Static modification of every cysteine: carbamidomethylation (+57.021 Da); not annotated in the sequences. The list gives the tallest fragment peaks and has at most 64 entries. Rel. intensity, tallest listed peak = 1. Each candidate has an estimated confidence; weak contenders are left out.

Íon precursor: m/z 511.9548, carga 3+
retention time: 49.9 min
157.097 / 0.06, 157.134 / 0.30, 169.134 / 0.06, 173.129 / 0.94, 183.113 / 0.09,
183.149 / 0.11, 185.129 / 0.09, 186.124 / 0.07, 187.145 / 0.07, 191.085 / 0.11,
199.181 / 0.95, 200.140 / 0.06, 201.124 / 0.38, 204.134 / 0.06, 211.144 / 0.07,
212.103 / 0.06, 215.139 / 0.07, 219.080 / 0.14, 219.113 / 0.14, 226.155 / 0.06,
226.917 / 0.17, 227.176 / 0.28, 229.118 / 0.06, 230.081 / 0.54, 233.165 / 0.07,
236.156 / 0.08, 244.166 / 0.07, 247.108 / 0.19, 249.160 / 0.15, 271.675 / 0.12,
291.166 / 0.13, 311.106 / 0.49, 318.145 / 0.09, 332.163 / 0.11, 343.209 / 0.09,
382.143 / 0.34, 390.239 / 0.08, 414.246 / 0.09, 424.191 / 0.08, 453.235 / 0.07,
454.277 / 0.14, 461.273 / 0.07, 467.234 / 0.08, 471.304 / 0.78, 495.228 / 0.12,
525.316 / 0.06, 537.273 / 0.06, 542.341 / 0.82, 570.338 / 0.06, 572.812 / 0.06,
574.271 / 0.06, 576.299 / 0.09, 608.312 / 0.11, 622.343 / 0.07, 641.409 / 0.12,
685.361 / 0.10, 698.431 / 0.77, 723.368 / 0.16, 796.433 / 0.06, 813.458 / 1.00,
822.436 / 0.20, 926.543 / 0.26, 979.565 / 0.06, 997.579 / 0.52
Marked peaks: GV internal = 157.097 | AI-CO internal = 157.134 | AI internal = 185.129 | M[Oxidation]A-CO internal = 191.085 | a_2 = 199.181 | y_2-H2O = 200.140 | y_2-NH3 = 201.124 | M[Oxidation]A internal = 219.080 | b_2 = 227.176 | ID internal = 229.118 | y_4++ = 236.156 | y_5++ = 271.675 | YM[Oxidation] internal = 311.106 | M[Oxidation]AI internal = 332.163 | YM[Oxidation]A internal = 382.143 | b_3 = 390.239 | LYM[Oxidation] internal = 424.191 | y_4-NH3 = 454.277 | y_4 = 471.304 | LYM[Oxidation]A internal = 495.228 | y_5-NH3 = 525.316 | b_4 = 537.273 | y_5 = 542.341 | y_11++ = 572.812 | b_5 = 608.312 | y_6 = 641.409 | y_7 = 698.431 | y_8-NH3 = 796.433 | y_8 = 813.458 | y_9 = 926.543 | y_10-H2O = 979.565 | y_10 = 997.579
Peptide matches:
* LLYM[Oxidation]AIDGVAPRAK - 0.99
Matched intensity: 67%
Bond coverage: 9 of 13
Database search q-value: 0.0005

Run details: Protease: trypsin. MS2 spectra: HCD, acquired on Orbitrap Exploris 480.